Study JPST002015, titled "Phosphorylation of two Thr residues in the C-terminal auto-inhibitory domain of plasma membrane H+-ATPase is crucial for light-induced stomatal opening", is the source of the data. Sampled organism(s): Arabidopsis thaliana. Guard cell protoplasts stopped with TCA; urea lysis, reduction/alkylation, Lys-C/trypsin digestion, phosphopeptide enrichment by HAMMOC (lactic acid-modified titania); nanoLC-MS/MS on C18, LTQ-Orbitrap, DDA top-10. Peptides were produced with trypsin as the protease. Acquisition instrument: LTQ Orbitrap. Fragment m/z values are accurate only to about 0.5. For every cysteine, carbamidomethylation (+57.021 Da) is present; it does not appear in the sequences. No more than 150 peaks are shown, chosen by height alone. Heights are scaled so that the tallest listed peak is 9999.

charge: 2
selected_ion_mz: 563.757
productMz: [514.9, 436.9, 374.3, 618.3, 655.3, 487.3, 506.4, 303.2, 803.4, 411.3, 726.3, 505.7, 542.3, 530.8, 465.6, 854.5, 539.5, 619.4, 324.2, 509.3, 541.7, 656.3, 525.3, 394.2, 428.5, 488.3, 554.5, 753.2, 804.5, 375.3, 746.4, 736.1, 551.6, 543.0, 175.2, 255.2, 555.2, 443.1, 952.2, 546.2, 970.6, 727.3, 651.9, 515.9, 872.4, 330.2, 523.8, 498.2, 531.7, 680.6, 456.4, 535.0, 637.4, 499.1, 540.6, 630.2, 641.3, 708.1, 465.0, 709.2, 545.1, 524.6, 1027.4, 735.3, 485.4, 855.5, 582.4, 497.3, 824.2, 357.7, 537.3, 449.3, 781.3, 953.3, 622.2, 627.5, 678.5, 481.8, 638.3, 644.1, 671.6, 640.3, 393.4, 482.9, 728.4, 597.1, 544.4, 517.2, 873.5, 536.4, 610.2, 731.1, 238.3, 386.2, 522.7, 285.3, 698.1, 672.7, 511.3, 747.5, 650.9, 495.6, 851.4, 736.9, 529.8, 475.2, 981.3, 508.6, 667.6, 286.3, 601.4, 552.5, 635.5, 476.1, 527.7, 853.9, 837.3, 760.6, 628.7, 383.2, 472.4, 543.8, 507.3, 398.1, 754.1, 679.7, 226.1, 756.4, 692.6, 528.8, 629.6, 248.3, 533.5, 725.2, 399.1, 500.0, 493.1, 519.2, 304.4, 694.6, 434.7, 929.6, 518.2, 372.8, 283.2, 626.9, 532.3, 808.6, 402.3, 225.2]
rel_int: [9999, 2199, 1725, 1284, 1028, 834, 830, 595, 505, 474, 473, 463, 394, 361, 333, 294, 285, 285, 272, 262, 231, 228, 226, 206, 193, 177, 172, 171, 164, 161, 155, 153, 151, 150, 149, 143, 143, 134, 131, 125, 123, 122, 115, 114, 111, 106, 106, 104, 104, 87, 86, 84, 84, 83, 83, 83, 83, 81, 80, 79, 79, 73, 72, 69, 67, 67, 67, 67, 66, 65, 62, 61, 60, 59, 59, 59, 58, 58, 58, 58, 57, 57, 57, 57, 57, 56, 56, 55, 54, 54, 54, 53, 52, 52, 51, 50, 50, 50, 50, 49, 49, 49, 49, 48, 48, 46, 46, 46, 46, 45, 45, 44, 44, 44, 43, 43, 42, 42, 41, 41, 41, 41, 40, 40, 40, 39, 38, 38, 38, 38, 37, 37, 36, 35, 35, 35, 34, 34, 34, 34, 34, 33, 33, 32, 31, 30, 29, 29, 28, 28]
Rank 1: VGS[Phospho]GQMLAQR
Posterior probability: 99%
Molecular formula: C42H76N15O17PS
Calculated mass: 1125.5002 Da
Share of listed intensity explained: 66%
Cleavages seen: 5 of 9
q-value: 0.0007
Precursor neutral mass: 1125.499 Da
Peak annotations: y2 = 303.2, b3 = 324.2, y3 = 374.3, y3 iso1 = 375.3, b5-H3PO4 = 411.3, y8-H3PO4^2+ = 436.9, y4 = 487.3, y4 iso1 = 488.3, b5 = 509.3, precursor-H3PO4^2+ = 514.9, b6-H3PO4 = 542.3, y5 = 618.3, y5 iso1 = 619.4, b7-H3PO4 = 655.3, b7-H3PO4 iso1 = 656.3, b8-H3PO4 = 726.3, b8-H3PO4 iso1 = 727.3, y7 = 803.4, y7 iso1 = 804.5, b9-H3PO4 = 854.5, b9-H3PO4 iso1 = 855.5